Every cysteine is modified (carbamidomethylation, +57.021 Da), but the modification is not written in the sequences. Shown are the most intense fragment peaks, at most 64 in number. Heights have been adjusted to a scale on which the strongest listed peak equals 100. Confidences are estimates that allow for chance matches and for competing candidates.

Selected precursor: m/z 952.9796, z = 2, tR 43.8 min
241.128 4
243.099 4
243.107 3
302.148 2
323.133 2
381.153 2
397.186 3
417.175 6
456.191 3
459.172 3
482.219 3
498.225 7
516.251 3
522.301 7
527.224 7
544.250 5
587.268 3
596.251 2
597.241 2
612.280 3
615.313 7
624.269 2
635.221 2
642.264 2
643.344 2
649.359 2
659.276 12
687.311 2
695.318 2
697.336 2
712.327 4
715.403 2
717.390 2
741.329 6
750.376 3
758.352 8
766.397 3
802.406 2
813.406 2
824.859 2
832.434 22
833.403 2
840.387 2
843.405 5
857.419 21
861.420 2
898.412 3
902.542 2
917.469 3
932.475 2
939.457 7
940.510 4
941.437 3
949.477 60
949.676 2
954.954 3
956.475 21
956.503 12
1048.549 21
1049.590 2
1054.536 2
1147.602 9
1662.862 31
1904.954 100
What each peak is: 243.107 b3; 302.148 PGF internal; 323.133 b4-NH3; 397.186 b5; 417.175 PGFD internal; 516.251 PGFDV internal; 522.301 y4; 527.224 b6-NH3; 544.250 b6; 615.313 PGFDVV internal; 642.264 b7-NH3; 659.276 b7; 741.329 b8-NH3; 758.352 b8; 840.387 b9-NH3; 857.419 b9; 917.469 y17(2+); 939.457 b10-NH3; 949.477 y8; 956.475 b10; 1048.549 y9; 1147.602 y10; 1662.862 y15; 1904.954 parent
Candidate peptides:
  AGNPGFDVVVPSNEFVTR (confident)
Calculated monoisotopic mass: 1903.9428 Da
Error: +1.0 ppm
Intensity explained: 71%
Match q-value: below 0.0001

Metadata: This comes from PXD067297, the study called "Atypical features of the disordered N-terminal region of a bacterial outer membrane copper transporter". Sample origin: Caulobacter vibrioides NA1000. The protease used was trypsin. The mass spectrometer was timsTOF Pro.